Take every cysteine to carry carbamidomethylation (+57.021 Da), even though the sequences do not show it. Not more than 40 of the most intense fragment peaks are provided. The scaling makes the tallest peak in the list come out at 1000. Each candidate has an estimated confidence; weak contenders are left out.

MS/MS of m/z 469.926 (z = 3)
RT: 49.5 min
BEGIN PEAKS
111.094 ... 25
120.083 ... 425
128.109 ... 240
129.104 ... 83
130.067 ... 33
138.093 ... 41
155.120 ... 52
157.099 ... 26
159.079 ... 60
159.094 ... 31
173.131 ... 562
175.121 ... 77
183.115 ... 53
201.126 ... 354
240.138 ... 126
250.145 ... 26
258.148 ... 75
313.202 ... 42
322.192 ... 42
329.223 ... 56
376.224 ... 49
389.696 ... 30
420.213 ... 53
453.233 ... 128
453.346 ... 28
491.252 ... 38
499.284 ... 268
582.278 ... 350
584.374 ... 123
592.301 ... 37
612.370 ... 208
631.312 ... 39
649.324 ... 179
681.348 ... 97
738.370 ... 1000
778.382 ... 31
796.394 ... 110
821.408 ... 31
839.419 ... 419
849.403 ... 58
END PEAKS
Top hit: RGVWIFGTDASAK (prob. 99%)
Modifications: none; Monoisotopic mass: 1406.7306 Da; Matched intensity: 36%; Cleavages seen: 7 of 12; From protein: 23S rRNA (Guanosine(2251)-2'-O)-methyltransferase RlmB (rlmB, A0A1D2KGZ7); Precursor neutral mass: 1406.756 Da; Order not shown by the fragments: R1-V3, A10-K13
Fragment ions:
mz,ion
120.08,imm. F
201.13,y2-NH3
499.28,b4
612.37,b5
649.32,y7
584.37,a5
796.39,y8
129.10,y1-H2O
376.22,y4
313.20,b3
631.31,y7-H2O
491.25,y5
592.30,y6
778.38,y8-H2O
159.09,imm. W
389.70,y8-H2O^2+
250.15,b4^2+

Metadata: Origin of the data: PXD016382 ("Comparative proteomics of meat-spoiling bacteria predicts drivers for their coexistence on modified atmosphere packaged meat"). The proteins underwent trypsin digestion. Tandem mass spectra were obtained on Q Exactive HF-X by means of HCD fragmentation.